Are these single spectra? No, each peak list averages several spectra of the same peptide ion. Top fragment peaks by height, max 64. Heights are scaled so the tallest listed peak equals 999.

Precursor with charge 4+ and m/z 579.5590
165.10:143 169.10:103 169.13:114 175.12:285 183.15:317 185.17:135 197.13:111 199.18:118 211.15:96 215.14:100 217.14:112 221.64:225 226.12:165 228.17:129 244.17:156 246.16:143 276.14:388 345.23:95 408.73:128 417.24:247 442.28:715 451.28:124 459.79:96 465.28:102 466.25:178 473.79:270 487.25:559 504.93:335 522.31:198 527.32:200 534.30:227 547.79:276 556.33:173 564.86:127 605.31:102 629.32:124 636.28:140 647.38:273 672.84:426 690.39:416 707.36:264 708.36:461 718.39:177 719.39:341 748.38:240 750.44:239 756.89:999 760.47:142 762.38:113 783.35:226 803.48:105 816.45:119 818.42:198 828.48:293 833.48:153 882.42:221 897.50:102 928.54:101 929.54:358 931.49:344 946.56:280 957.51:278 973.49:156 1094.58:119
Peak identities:
y1: 175.12
y2: 246.16
y3: 345.23
y4: 442.28
y4++: 221.64
y8: 828.48
y9: 957.51
y10: 1094.58
y10++: 547.79
y11++: 629.32
y12++: 672.84
y13++: 708.36
y14++: 756.89
y14+++: 504.93
b4: 527.32
b5: 690.39
b6: 803.48
y14-NH3++: 748.38
internal-PA: 169.10
internal-PV-CO: 169.13
internal-LP-CO: 183.15
internal-PV: 197.13
internal-LP: 211.15
internal-LKEY: 534.30
Proposed peptides:
1. [Carbamyl]-LLKEYLPASYHEGSKNPVAR (prob. 0.90)
2. LLK[Carbamyl]EYLPASYHEGSKNPVAR (prob. 0.10)
The fragments leave the site open.
Formula: C104H163N29O31; Calculated mass: 2314.2070 Da; From protein: Bifunctional aldehyde-alcohol dehydrogenase AdhE (adhE, P0A9Q7); Position in protein: 681-700; Order not fixed by the main ion series: L1-E4, G13-N16

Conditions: The sample was taken from Escherichia coli. Peptide fragmentation: HCD.